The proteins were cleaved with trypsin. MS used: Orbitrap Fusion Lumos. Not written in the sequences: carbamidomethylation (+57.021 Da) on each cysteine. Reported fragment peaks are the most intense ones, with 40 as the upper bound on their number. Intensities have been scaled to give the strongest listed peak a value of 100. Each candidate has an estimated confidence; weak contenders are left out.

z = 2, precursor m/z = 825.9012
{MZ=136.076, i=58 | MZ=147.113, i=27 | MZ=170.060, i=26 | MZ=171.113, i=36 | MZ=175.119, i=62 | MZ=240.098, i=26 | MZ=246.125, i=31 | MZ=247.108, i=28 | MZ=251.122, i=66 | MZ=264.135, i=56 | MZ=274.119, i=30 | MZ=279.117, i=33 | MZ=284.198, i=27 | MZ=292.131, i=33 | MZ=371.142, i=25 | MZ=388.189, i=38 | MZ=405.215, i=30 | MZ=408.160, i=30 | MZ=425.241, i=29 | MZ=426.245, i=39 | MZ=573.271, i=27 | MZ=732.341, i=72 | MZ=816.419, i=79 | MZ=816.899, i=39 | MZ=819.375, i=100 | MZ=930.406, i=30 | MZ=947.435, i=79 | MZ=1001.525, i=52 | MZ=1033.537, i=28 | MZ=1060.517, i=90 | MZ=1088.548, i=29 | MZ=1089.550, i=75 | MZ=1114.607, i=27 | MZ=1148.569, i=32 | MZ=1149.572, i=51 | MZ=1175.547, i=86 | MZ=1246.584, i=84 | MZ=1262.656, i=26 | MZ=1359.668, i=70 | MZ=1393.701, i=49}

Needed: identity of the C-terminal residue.
R (arginine).

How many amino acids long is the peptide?
Its length is 14 residues.

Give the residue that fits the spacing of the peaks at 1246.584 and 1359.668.
Between the peaks lies a gap of 113.084, matching leucine or isoleucine (L/I), for which the residue mass is 113.084.

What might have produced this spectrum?
QYLADLQSPEEMAR (prob. 90%)

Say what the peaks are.
175.119: y1
732.341: y6
819.375: y7
947.435: y8
1060.517: y9
1175.547: y10
1246.584: y11
1359.668: y12
292.131: b2
405.215: b3
930.406: y8-NH3
274.119: b2-H2O
388.189: b3-NH3
573.271: b5-H2O
264.135: a2
816.899: p-H2O²⁺
136.076: Y immonium

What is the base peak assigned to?
Peak at m/z 819.375, assigned y7: the last 7 residues (SPEEMAR), charge 1+.

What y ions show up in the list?
y1, y6, y7, y8, y9, y10, y11 and y12.